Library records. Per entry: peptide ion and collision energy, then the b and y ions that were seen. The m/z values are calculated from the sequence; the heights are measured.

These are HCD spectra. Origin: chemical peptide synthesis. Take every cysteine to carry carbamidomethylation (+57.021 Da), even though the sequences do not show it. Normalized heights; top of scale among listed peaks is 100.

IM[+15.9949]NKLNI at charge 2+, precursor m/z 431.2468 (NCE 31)
132.10 54 (y1)
246.14 36 (y2)
261.13 48 (b2)
365.70 7 (b6++)
374.70 18 (y6++)
375.17 21 (b3)
487.32 23 (y4)
503.26 51 (b4)
601.37 86 (y5)
616.35 28 (b5)
730.39 36 (b6)
748.40 100 (y6)

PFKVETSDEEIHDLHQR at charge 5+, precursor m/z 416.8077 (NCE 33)
175.12 23 (y1)
220.62 23 (y3++)
245.13 11 (b2)
269.14 11 (y6+++)
277.16 16 (y4++)
303.18 39 (y2)
306.83 6 (y7+++)
334.68 8 (y5++)
351.69 1 (b6++)
373.22 6 (b3)
403.21 100 (y6++)
431.21 2 (y10+++)
440.24 35 (y3)
452.72 16 (b8++)
459.75 17 (y7++)
472.29 5 (b4)
509.90 2 (b13+++)
517.25 3 (b9++)
524.27 8 (y8++)
553.32 32 (y4)
581.77 1 (b10++)
588.79 10 (y9++)
601.33 4 (b5)
638.31 2 (b11++)
646.30 9 (y10++)
668.35 48 (y5)
689.82 9 (y11++)
702.38 2 (b6)
740.34 1 (y12++)
804.87 2 (y13++)
805.41 20 (y6)
904.44 3 (b8)
918.49 4 (y7)
1033.48 2 (b9)
1047.53 2 (y8)

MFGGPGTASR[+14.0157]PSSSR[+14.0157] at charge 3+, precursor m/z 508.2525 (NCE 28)
189.13 2 (y1)
279.12 5 (b2)
336.14 2 (b3)
438.24 1 (y8++)
488.76 1 (y9++)
517.27 4 (y10++)
547.28 2 (y5)
565.80 15 (y11++)
594.31 11 (y12++)
622.82 100 (y13++)
696.35 36 (y14++)